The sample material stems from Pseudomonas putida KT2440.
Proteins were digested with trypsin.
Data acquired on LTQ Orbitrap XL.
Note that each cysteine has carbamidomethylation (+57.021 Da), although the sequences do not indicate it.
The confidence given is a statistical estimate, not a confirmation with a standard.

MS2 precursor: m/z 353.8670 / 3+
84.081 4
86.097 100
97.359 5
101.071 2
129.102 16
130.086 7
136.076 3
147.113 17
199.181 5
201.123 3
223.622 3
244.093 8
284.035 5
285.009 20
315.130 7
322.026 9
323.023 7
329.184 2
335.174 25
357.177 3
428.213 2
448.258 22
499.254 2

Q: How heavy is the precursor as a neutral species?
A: The value is 1058.579 Da, the product of (m/z − 1.00728) and 3.

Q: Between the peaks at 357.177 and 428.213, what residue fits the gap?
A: The interval measures 71.036 and matches alanine (A), residue mass 71.037.

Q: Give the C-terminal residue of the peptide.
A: K, lysine.

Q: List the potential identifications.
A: AGDIAALIGMK (0.99)

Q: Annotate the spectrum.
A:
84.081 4 K-NH3 immonium
86.097 100 L/I immonium
97.359 5 n/a
101.071 2 a2
129.102 16 y1-H2O
130.086 7 y1-NH3
136.076 3 n/a
147.113 17 y1
199.181 5 n/a
201.123 3 n/a
223.622 3 n/a
244.093 8 b3
284.035 5 n/a
285.009 20 n/a
315.130 7 n/a
322.026 9 n/a
323.023 7 n/a
329.184 2 a4
335.174 25 y3
357.177 3 b4
428.213 2 b5
448.258 22 y4
499.254 2 b6

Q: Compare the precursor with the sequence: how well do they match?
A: The theoretical m/z is 353.8671, which gives an error of -0.2 ppm.

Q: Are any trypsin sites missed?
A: Missed cleavages: none.